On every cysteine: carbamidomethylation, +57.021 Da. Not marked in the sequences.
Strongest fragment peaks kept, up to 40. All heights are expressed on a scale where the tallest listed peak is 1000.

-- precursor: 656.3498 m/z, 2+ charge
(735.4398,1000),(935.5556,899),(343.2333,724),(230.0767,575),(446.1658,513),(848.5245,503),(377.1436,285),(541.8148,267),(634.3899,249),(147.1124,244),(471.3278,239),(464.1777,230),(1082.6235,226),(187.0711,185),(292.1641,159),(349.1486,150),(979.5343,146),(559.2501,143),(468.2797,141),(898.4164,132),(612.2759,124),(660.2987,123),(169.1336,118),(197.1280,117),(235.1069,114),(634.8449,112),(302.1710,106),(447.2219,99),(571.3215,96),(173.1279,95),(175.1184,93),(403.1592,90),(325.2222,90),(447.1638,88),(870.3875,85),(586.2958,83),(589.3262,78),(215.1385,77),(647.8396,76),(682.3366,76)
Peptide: [Carbamyl]-GEFSITYKPVK (99%)
Modifications: carbamylation on the N-terminus
Formula: C61H94N14O18
Monoisotopic mass: 1310.6871 Da
Error: -1.5 ppm
Measured neutral mass: 1310.685 Da
Residues whose order the peaks leave open: G1-E2, P9-V10
Identified fragments:
(735.4398,1000) y6,(935.5556,899) y8,(343.2333,724) y3,(230.0767,575) b2,(446.1658,513) b4-H2O,(848.5245,503) y7,(377.1436,285) b3,(541.8148,267) y9²⁺,(634.3899,249) y5,(147.1124,244) y1,(471.3278,239) y4,(464.1777,230) b4,(1082.6235,226) y9,(187.0711,185) unknown,(292.1641,159) int YK,(349.1486,150) a3,(979.5343,146) unknown,(559.2501,143) b5-H2O,(468.2797,141) y8²⁺,(898.4164,132) unknown,(612.2759,124) unknown,(660.2987,123) b6-H2O,(169.1336,118) int PV-CO,(197.1280,117) int PV,(235.1069,114) int FS,(634.8449,112) unknown,(302.1710,106) int SIT,(447.2219,99) unknown,(571.3215,96) unknown,(173.1279,95) unknown,(175.1184,93) unknown,(403.1592,90) unknown,(325.2222,90) y3-H2O,(447.1638,88) unknown,(870.3875,85) unknown,(586.2958,83) unknown,(589.3262,78) unknown,(215.1385,77) int IT,(647.8396,76) precursor-NH3²⁺,(682.3366,76) unknown

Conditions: Material from Homo sapiens was analysed. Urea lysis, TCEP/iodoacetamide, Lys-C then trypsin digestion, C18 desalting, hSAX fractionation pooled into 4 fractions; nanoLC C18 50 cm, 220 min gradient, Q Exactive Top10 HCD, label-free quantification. Sample details: strain: NB4; material: cells; medium: RPMI-1640; method: label-free nanoLC-MS/MS, Q Exactive, Top10 HCD. The fragments were produced by HCD.